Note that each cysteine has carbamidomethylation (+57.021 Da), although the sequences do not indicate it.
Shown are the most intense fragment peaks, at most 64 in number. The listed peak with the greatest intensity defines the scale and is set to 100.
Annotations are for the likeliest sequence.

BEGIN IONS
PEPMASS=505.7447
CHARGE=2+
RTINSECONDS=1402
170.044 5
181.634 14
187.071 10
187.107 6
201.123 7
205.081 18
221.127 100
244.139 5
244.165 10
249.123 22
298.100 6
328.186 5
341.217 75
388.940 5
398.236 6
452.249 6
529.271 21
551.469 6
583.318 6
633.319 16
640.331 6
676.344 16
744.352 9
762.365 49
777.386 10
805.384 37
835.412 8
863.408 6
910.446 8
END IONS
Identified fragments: 244.17 -> y2 | 341.22 -> y3 | 633.32 -> y5 | 762.37 -> y6 | 249.12 -> b2 | 452.25 -> y4-H2O | 744.35 -> y6-H2O | 221.13 -> a2
Possible peptides:
- TFEYEPPK (prob. 99%)
Precursor mass error: -0.8 ppm; Matched intensity: 58%; Backbone bonds with an ion: 4 of 7; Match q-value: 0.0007; Protein match: Glucosidase 2 subunit beta (GTB1, Q04924); Taxon: Saccharomyces cerevisiae; Precursor neutral mass: 1009.475 Da

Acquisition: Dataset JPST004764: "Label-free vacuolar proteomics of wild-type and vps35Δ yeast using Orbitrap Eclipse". organism=Saccharomyces cerevisiae. Conditions of this sample: strain: BY4741; material: isolated vacuoles; genotype: wild type; time: stationary phase. The proteins had been digested by trypsin. The mass spectrometer used was Orbitrap Eclipse, with HCD as the fragmentation method.